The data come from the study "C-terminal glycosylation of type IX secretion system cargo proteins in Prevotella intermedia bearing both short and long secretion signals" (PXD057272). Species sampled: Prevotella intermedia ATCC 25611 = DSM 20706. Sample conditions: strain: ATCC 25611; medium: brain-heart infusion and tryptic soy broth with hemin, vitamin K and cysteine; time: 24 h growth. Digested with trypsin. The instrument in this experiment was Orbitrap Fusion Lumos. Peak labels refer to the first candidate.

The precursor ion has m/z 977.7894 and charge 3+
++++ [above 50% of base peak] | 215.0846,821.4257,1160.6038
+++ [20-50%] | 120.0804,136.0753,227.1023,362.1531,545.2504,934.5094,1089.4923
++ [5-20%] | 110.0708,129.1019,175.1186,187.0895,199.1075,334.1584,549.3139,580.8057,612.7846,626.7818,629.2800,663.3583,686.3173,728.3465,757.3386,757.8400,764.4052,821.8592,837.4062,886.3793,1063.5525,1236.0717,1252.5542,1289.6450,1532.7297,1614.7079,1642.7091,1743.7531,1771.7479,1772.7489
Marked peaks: 120.0804 -> imm F; 136.0753 -> imm Y; 175.1186 -> y(1); 199.1075 -> int(EP-CO); 227.1023 -> int(EP); 545.2504 -> b(9)++; 549.3139 -> y(5); 580.8057 -> y(11)++; 626.7818 -> b(10)++; 663.3583 -> y(6); 757.3386 -> b(13)++; 757.8400 -> b(13)++ iso1; 764.4052 -> y(7); 821.4257 -> y(8); 821.8592 -> b(14)++; 886.3793 -> b(15)++; 934.5094 -> y(9); 1063.5525 -> y(10); 1089.4923 -> b(9); 1160.6038 -> y(11); 1252.5542 -> b(10); 1289.6450 -> y(12); 1532.7297 -> y(15); 1614.7079 -> a(14); 1642.7091 -> b(14); 1743.7531 -> a(15); 1771.7479 -> b(15); 1772.7489 -> b(15) iso1
Candidate peptides:
1) MGFVGYRYDYFGGEEPEIGTNGFGLR - firm
Modifications: none | Chemical formula: C134H187N33O40S | Monoisotopic mass: 2930.3334 Da | Precursor error: +4.4 ppm | Share of listed intensity explained: 75% | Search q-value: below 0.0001 | Organism: Prevotella intermedia | Residues the ladder does not order: M1-D9, G22-L25